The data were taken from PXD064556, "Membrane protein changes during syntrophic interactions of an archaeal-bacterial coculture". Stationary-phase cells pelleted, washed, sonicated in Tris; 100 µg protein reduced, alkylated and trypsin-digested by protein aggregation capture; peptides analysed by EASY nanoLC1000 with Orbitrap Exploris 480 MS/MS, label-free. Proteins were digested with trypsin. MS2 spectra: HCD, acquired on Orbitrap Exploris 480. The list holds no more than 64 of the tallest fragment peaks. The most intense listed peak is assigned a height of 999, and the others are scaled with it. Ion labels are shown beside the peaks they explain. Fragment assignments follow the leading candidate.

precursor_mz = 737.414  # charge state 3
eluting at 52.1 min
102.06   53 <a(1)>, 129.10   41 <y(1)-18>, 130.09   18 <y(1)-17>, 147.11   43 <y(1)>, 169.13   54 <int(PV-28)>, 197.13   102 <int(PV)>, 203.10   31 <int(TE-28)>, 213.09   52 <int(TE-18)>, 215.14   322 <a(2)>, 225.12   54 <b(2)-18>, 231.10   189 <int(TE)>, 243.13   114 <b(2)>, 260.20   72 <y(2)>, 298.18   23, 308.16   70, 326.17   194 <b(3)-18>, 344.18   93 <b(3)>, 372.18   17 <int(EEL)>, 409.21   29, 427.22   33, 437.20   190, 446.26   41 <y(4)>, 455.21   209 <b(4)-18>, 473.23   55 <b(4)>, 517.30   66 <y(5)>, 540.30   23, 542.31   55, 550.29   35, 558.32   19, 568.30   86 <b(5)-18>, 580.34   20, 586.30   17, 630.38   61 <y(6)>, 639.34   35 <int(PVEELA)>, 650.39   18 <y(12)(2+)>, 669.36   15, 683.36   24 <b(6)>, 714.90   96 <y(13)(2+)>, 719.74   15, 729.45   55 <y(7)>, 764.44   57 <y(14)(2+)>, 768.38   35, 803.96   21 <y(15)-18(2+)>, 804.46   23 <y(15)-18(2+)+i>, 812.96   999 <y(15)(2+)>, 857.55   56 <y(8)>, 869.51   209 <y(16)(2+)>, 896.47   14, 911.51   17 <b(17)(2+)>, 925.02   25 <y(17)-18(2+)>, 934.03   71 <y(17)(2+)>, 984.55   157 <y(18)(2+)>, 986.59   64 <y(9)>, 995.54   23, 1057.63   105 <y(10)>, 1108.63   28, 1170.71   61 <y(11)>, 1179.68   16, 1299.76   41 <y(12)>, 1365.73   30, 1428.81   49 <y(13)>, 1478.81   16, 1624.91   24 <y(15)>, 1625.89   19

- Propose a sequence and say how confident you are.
  * ELTELPVEELAEKVIAGEIK - confident, 99%